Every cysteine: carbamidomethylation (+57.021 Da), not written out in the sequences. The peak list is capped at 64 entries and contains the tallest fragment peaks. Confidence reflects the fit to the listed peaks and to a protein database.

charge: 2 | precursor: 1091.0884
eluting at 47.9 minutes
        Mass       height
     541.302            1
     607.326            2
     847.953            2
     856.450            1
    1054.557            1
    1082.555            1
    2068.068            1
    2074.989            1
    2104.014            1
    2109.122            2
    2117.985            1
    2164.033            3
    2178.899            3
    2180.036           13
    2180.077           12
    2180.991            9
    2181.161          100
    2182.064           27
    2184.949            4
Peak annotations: 607.326 b5, 847.953 y14-NH3 2+, 856.450 y14 2+, 1082.555 p-NH3 2+, 2068.068 y17, 2181.161 p
Hits:
1) IQVEHPITEQVIDYDLIR - about even
Neutral mass: 2180.162 Da

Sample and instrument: The origin of the sample is Chryseobacterium nematophagum. Recorded for this sample: material: culture supernatant (secreted proteins); time: overnight culture; extract: TCA precipitation. For digestion, trypsin was used. Tandem mass spectra were obtained on timsTOF HT.